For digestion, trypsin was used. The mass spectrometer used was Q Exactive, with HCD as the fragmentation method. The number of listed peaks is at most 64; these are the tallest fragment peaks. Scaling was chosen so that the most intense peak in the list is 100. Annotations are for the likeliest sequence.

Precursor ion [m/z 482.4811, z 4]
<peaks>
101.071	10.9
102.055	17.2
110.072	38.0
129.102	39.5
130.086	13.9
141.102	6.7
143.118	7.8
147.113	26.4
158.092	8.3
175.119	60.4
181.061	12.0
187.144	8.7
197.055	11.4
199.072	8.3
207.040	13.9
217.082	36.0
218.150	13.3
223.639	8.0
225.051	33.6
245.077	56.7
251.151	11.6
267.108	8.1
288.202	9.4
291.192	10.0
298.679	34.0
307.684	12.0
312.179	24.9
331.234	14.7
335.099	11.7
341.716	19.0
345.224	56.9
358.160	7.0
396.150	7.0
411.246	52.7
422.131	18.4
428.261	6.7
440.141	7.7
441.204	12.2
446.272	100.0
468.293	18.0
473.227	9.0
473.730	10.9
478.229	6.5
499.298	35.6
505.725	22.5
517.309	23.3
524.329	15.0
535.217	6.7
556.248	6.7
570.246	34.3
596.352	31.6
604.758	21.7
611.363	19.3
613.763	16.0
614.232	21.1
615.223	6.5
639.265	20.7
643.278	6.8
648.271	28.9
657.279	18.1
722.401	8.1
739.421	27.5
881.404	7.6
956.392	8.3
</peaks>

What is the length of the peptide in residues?
Its length is 17 residues.

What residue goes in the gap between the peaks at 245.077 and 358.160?
They sit 113.083 apart, and that matches leucine or isoleucine (L/I) (residue mass 113.084).

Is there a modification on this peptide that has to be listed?
Nope.

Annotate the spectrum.
  175.119 y1 +R
  288.202 y2 +I
  345.224 y3 +G
  446.272 y4 +T
  223.639 y4++
  517.309 y5 +A
  307.684 y6++ +P
  245.077 b2 +DE
  358.160 b3 +I
  881.404 b7
  441.204 b7++
  505.725 b8++ +E
  570.246 b9++ +E
  613.763 b10++ +S
  657.279 b11++ +S
  158.092 y1-NH3
  428.261 y4-H2O
  499.298 y5-H2O
  596.352 y6-H2O
  298.679 y6-H2O++
  604.758 b10-H2O++
  648.271 b11-H2O++
  217.082 a2
  478.229 parent-NH3++++
  267.108 EH internal
  396.150 EEH internal
  102.055 Imm-E
  110.072 Imm-H

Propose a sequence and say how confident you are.
  DEIKEEHEESSPATGIR [99%]

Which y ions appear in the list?
y1, y2, y3, y4, y5 and y6.

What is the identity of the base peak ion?
m/z 446.272 is y4: the last 4 residues (TGIR), charge 1+.

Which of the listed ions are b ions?
b2, b3, b7, b8, b9, b10 and b11.